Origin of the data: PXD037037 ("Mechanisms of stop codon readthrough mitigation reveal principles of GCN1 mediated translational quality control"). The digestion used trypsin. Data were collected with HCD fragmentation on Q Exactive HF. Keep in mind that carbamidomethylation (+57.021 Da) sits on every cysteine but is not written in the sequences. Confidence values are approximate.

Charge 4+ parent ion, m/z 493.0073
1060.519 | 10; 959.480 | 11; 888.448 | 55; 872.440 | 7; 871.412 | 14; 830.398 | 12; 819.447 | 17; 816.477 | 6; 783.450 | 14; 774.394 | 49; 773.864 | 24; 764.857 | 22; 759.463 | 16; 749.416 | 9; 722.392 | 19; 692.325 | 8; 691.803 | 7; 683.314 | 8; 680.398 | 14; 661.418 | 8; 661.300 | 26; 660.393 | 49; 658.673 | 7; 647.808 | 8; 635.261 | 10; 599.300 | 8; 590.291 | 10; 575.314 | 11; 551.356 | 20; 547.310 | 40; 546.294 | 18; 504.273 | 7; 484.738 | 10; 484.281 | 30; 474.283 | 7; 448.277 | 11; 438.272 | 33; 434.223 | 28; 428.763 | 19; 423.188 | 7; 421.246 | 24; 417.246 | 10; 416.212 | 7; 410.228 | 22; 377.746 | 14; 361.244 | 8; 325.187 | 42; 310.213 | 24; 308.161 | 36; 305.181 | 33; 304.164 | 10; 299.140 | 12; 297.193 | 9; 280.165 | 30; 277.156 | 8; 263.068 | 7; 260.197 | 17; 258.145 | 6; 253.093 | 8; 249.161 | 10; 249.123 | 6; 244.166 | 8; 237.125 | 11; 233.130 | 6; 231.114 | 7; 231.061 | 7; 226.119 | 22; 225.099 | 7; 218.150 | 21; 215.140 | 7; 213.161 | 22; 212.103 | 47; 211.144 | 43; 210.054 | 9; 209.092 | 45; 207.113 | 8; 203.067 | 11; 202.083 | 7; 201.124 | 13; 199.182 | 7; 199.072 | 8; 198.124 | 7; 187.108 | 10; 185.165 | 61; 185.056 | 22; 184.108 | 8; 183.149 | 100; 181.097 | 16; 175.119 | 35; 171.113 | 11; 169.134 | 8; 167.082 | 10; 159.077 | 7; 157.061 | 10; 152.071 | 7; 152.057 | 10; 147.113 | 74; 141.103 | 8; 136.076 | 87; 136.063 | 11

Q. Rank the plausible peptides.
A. PIVIYADHTSEGTHSTLK
Match confidence: firm
Next best: none in contention

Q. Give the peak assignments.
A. 136.076 imm(Y) | 147.113 y1 | 183.149 a2 | 211.144 b2 | 260.197 y2 | 310.213 b3 | 361.244 y3 | 448.277 y4 | 590.291 y11-H2O²⁺ | 599.300 y11²⁺ | 647.808 y12-H2O²⁺ | 692.325 y13²⁺ | 764.857 y14-H2O²⁺ | 773.864 y14²⁺ | 830.398 y15²⁺ | 872.440 y8 | 959.480 y9 | 1060.519 y10

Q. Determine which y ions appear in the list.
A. y1, y2, y3, y4, y8, y9, y10, y11, y13, y14 and y15.

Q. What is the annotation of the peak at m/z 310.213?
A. The identity of the m/z 310.213 peak is b3: the first 3 residues (PIV), charge 1+.

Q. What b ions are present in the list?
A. b2 and b3.